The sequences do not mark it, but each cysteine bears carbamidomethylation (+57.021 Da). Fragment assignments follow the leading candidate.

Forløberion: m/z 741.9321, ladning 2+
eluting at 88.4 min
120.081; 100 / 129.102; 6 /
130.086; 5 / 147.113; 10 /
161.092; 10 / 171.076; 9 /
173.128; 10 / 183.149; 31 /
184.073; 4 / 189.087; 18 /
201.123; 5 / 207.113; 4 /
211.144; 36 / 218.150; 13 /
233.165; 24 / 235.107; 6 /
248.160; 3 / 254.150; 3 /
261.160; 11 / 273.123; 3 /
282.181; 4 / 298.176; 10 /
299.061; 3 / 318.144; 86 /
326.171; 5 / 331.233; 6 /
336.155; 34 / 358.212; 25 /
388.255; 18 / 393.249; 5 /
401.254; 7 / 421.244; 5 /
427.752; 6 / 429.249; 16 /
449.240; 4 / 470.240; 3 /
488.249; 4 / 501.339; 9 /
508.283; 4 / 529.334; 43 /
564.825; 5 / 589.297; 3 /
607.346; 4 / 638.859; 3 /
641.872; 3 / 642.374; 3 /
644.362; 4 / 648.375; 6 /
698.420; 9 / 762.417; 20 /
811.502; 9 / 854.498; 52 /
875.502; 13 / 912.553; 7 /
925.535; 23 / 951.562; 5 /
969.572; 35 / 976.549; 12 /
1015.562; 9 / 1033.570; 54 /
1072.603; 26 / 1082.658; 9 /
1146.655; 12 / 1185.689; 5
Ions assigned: y1 +K (147.11), y2 +T (248.16), y5 +PAL (529.33), y6 +D (644.36), y8 +PI (854.50), y8++ (427.75), y9 +A (925.54), y10 +F (1072.60), y11 +L (1185.69), y12++ +P (641.87), y13++ +L (698.42), b2 +SL (201.12), b3 +P (298.18), y1-H2O (129.10), y1-NH3 (130.09), b4-H2O (393.25), b10-H2O (1033.57), a2 (173.13), internal-API (282.18), internal-PID (326.17), internal-PLF (358.21), internal-PLFA (429.25), internal-PIDPAL (607.35), immonium F (120.08), y12++ isotope (642.37)
Leading candidate: SLPLFAPIDPALTK (99%)
Modifications: none | Elemental formula: C71H115N15O19 | Calculated mass: 1481.8494 Da | Precursor mass error: +0.2 ppm | Bond coverage: 10 of 13 | From protein: HSP90 co-chaperone p23 (A0A0F7SJU3) | Residues: 67-80 | Protein's organism: Phaffia rhodozyma | Peptide ends: one end was not made by the enzyme

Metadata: Organism(s): Phaffia rhodozyma. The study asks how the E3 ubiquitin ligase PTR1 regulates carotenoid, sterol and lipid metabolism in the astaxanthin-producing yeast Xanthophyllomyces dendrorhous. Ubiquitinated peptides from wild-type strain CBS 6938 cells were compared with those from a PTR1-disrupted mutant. Proteins were extracted from 12 h cultures in urea buffer, alkylated with iodoacetamide, digested with trypsin and desalted on C18. K-ε-GG peptides were enriched by antibody. Analysis used nanoLC C18 on a Q Exactive HF-X in positive mode, DDA top20 with HCD. The sample: strain: CBS 6938; genotype: wild type; material: cells; time: 12 h culture; extract: K-ε-GG ubiquitin remnant peptide enrichment. Protein digestion was performed with trypsin. The instrument in this experiment was Q Exactive HF-X; ions were fragmented by HCD.